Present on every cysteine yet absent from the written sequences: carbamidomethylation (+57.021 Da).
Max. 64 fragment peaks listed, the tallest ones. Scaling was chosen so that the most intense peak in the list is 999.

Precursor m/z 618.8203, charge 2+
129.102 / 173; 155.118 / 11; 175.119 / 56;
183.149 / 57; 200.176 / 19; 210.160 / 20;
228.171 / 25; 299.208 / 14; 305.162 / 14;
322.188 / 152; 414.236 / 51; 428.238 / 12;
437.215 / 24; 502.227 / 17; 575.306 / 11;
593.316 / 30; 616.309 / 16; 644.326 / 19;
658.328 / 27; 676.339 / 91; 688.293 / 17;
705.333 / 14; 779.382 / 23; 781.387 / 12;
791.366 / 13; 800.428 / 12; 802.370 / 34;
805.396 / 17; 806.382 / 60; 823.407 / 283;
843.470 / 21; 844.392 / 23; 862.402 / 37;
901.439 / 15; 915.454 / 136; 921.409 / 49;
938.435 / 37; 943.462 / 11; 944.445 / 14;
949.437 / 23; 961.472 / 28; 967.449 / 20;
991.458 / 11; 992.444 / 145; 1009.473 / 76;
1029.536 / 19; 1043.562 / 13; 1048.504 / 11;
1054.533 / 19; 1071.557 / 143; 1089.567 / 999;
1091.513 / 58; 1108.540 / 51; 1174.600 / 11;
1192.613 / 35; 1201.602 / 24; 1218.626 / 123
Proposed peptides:
  KVADTERDRF, probability 99%
Mods: none; Calculated mass: 1235.6258 Da; Mass error: +0.2 ppm; Share of listed intensity explained: 44%; Backbone bonds with an ion: 8 of 9; Neutral mass: 1235.626 Da
Assignments:
y2 322.188
y3 437.215
y4 593.316
y6 823.407
y7 938.435
y8 1009.473
y9 1108.540
b2 228.171
b3 299.208
b4 414.236
b6 644.326
b7 800.428
b8 915.454
b9 1071.557
y2-NH3 305.162
y4-H2O 575.306
y5-NH3 705.333
y6-H2O 805.396
y6-NH3 806.382
y7-NH3 921.409
y8-H2O 991.458
y8-NH3 992.444
y9-NH3 1091.513
b2-H2O 210.160
b9-NH3 1054.533
a2 200.176
a9 1043.562
internal RDR 428.238
internal DTER 502.227

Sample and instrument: The sample derives from Caenorhabditis elegans. Conditions of this sample: strain: syp-4::ha(ie29); gfp::cosa-1(meIs8); genotype: HA-tagged SYP-4, GFP-tagged COSA-1; material: meiotic nuclei from germline; time: young adult (48 hours after L1); medium: peptone-enriched nematode growth medium with E. coli OP50; treatment: bait: anti-HA antibody (SYP-4::HA); extract: anti-HA immunoprecipitation, in-gel digestion. The digest was prepared with chymotrypsin.